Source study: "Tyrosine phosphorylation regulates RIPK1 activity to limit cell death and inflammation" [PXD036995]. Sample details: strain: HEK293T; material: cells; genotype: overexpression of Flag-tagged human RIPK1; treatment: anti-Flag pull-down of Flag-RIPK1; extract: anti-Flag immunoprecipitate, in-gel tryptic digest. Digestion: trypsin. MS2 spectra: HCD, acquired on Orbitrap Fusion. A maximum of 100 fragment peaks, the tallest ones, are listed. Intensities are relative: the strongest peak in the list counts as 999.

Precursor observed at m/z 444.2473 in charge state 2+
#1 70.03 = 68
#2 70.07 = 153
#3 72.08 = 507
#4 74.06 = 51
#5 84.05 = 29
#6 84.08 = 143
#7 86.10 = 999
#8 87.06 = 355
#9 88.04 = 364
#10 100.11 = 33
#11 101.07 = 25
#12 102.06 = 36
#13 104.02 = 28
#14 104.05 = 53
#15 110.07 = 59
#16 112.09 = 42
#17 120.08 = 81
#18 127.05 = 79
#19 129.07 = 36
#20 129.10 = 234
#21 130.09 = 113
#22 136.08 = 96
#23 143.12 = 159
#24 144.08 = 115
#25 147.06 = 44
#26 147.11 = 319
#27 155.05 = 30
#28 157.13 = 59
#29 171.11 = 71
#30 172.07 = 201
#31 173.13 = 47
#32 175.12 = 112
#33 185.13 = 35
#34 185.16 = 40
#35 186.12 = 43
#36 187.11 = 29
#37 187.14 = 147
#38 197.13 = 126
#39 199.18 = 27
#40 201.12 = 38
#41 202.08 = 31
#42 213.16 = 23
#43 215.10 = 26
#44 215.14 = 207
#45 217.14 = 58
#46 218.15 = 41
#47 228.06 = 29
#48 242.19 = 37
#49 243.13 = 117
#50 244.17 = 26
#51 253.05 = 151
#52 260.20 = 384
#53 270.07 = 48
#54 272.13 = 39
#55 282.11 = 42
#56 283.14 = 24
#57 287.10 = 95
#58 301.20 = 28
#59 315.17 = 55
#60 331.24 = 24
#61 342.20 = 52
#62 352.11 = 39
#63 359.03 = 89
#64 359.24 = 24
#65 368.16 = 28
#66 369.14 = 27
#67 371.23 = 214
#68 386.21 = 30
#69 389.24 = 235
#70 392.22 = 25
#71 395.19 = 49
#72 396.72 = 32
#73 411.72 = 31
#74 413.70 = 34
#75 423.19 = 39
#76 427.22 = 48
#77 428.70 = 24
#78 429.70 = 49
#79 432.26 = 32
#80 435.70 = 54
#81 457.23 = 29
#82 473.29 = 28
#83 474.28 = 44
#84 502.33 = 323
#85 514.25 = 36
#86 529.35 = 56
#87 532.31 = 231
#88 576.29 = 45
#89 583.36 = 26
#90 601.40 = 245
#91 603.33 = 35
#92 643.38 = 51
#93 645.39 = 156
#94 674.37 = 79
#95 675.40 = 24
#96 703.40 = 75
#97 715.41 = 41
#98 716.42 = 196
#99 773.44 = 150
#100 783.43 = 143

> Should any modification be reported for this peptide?
The answer is no.

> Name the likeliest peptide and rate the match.
NGDVIELK
Certainty: 99%

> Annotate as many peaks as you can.
72.08 -> imm. V; 84.05 -> imm. E-H2O; 84.08 -> imm. K-NH3; 86.10 -> imm. L/I; 87.06 -> a1; 88.04 -> imm. D; 102.06 -> imm. E; 129.10 -> y1-H2O; 130.09 -> y1-NH3; 144.08 -> a2; 147.11 -> y1; 155.05 -> b2-NH3; 172.07 -> b2; 185.16 -> internal-VI-CO; 187.11 -> internal-DV-CO; 213.16 -> internal-VI; 215.10 -> internal-DV; 215.14 -> internal-IE-CO; 242.19 -> y2-H2O; 243.13 -> internal-IE; 260.20 -> y2; 270.07 -> b3-NH3; 272.13 -> internal-GDV; 287.10 -> b3; 301.20 -> y5 2+; 342.20 -> internal-VIE; 368.16 -> b4-H2O; 369.14 -> b4-NH3; 371.23 -> y3-H2O; 389.24 -> y3; 457.23 -> internal-DVIE; 502.33 -> y4; 601.40 -> y5; 716.42 -> y6; 773.44 -> y7

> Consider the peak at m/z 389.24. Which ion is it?
At m/z 389.24: y3, corresponding to the last 3 residues (ELK), charge 1+.

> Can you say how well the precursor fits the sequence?
The calculated m/z equals 444.2453; accordingly, the error equals +4.6 ppm.

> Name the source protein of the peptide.
Tyrosine-protein phosphatase non-receptor type 11 (PTPN11, Q06124), residues 92 to 99.